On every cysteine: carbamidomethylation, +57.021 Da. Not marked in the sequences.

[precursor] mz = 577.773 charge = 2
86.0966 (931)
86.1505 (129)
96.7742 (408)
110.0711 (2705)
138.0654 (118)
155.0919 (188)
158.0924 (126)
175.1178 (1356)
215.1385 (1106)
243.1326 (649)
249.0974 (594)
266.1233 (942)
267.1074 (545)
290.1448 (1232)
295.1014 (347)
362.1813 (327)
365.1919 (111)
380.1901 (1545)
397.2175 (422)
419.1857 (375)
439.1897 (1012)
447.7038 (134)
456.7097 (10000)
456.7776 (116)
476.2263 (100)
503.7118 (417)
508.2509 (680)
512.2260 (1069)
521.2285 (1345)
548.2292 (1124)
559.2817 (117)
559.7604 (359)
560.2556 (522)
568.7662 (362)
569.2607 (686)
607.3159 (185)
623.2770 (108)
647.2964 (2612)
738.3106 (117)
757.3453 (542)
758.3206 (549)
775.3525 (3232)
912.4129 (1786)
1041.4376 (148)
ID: IEHQVEEDR [high]
PTMs: none
Formula: C47H75N15O19
Calculated monoisotopic mass: 1153.5364 Da
Intensity explained: 89%
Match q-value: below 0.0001
Residues whose order the peaks leave open: none
Matched peaks: {"L/I immonium": 86.0966, "H immonium": 110.0711, "y1-17": 158.0924, "y1": 175.1178, "a2": 215.1385, "b2": 243.1326, "internal EH-18": 249.0974, "internal HQ": 266.1233, "internal EH": 267.1074, "y2": 290.1448, "b3-18": 362.1813, "internal HQV": 365.1919, "b3": 380.1901, "y3": 419.1857, "y7-18^2+": 447.7038, "y7^2+": 456.7097, "b4": 508.2509, "y8-18^2+": 512.2260, "y8^2+": 521.2285, "y4": 548.2292, "prec-18^2+": 568.7662, "prec-17^2+": 569.2607, "b5": 607.3159, "y5": 647.2964, "y6-18": 757.3453, "y6-17": 758.3206, "y6": 775.3525, "y7": 912.4129}

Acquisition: The sample: organism: Synechococcus; treatment: cyanophage infection. Digestion enzyme: trypsin. Peptides were fragmented with HCD and the spectra were recorded on Q Exactive.